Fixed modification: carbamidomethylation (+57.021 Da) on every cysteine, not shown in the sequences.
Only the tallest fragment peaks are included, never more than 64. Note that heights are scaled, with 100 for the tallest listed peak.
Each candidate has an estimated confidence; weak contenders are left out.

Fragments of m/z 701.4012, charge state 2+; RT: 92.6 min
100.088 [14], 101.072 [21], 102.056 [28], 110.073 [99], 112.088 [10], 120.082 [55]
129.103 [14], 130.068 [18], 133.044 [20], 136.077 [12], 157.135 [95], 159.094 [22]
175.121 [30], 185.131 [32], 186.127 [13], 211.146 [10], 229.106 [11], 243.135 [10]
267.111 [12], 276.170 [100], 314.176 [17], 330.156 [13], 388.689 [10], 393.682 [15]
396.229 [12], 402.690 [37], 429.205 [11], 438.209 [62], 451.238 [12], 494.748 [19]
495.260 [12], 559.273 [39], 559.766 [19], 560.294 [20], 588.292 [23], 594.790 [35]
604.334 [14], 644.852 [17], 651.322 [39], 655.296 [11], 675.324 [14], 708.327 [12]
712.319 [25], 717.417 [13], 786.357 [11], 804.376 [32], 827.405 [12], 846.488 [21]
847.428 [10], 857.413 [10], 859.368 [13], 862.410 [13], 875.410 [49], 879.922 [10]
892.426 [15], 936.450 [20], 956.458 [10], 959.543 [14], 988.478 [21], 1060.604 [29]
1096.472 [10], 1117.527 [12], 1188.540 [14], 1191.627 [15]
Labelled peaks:
175.121 y1 +R
276.170 y2 +T
604.334 y5 +LQS
717.417 y6 +L
959.543 y8 +LE
1060.604 y9 +T
1191.627 y10 +M
644.852 y11²⁺ +P
211.146 b2 +IP
101.072 imm. Q
102.056 imm. E
112.088 imm. R-NH3
Sequence: IPMTLELLQSTR (0.99)
Modified residues: none
Explained intensity: 21%
Backbone bonds with an ion: 8 of 11
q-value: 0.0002
Source protein: Transcription elongation factor A protein 1 (TCEA1, P23193)
Location: 34-45
Taxon: Homo sapiens
Precursor neutral mass: 1400.788 Da
Order not shown by the fragments: L5-E6, L8-S10

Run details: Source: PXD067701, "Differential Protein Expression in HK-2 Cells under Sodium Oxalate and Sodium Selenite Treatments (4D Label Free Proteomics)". The sample was taken from Homo sapiens. Sample conditions: strain: HK-2; material: cells. The protease used was trypsin. Fragmentation by HCD; spectra measured on Q Exactive.